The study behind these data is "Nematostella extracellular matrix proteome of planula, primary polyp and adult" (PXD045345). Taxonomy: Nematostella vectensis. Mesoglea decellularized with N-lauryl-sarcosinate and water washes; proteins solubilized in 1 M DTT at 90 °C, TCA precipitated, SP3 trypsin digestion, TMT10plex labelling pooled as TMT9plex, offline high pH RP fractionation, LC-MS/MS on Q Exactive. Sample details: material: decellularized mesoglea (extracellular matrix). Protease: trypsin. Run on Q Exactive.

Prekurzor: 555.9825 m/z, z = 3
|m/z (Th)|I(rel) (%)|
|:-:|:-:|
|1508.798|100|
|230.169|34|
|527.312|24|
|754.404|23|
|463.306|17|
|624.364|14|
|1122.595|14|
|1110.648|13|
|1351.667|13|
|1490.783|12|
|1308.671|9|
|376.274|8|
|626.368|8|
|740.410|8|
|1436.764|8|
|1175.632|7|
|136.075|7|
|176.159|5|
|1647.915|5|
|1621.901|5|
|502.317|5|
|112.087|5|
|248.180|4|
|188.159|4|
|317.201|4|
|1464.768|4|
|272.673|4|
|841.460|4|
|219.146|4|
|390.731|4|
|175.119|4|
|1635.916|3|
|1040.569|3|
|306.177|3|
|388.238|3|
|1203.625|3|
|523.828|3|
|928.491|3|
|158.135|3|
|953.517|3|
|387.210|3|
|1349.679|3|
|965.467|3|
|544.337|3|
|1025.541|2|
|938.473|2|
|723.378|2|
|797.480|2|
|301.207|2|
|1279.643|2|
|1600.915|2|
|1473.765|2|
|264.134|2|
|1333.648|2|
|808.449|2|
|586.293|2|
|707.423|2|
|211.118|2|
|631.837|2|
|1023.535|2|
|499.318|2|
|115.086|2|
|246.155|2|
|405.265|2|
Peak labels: 376.274 -> y1 +K[TMT6plex], 463.306 -> y2 +S, 626.368 -> y3 +Y, 740.410 -> y4 +N, 841.460 -> y5 +T, 928.491 -> y6 +S, 1025.541 -> y7 +P, 1122.595 -> y8 +P, 317.201 -> b1 +[TMT6plex]-S, 388.238 -> b2 +A, 544.337 -> b3 +R, 272.673 -> b3++, 1040.569 -> b8, 1203.625 -> b9 +Y, 723.378 -> y4-NH3, 527.312 -> b3-NH3, 624.364 -> b4-NH3, 808.449 -> b6-NH3, 1023.535 -> b8-NH3, 1175.632 -> a9, 112.087 -> imm(R-NH3), 136.075 -> imm(Y), 230.169 -> tag ion
Leading candidate: [TMT6plex]-SARPPSTNYSK[TMT6plex] (secure, 99%)
Chemical formula: C67[13C]8H122N18[15N]2O22
Share of listed intensity explained: 40%
Protein: Prolyl 4-hydroxylase alpha subunit Fe(2+) 2OG dioxygenase domain-containing protein (NEMVEDRAFT_v1g240746, A7RUA0)
Residues: 454-464
Protein's organism: Nematostella vectensis
Peptide ends: one end was not made by the enzyme
Order not shown by the fragments: none